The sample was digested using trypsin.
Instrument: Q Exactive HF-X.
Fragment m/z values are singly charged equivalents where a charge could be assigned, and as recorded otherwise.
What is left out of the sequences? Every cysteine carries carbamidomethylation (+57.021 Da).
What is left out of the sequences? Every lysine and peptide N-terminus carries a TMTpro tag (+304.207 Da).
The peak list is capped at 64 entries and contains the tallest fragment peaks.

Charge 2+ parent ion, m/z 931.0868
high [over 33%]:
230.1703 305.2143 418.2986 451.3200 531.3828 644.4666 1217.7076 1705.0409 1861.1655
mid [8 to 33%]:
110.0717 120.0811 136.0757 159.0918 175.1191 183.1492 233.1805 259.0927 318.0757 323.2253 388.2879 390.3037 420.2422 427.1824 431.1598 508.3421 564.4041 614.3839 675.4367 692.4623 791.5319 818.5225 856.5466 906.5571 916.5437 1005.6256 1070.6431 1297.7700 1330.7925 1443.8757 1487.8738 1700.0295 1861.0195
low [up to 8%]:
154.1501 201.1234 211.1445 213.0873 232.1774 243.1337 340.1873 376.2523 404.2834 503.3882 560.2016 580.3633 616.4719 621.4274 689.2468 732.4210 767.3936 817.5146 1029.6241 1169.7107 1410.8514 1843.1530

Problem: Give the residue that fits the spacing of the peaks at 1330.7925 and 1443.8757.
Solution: Here the gap is 113.0832, a match for leucine or isoleucine (L/I) with its residue mass of 113.0841.

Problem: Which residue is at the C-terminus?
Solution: It is lysine (K).

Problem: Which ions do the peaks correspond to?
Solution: 451.3200 y1; 564.4041 y2; 692.4623 y3; 791.5319 y4; 906.5571 y5; 1005.6256 y6; 1217.7076 y8; 1330.7925 y9; 1443.8757 y10; 418.2986 b1; 531.3828 b2; 644.4666 b3; 856.5466 b5; 1070.6431 b7; 1169.7107 b8; 1297.7700 b9; 1410.8514 b10; 675.4367 y3-NH3; 390.3037 a1; 503.3882 a2; 616.4719 a3; 1861.1655 prec; 183.1492 internal LP-CO; 211.1445 internal LP; 213.0873 internal PN(+0.98); 427.1824 internal PN(+0.98)VD; 305.2143 cleaved tag

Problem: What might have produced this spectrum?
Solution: LILPN(+0.98)VDVQLK
Posterior probability: 98%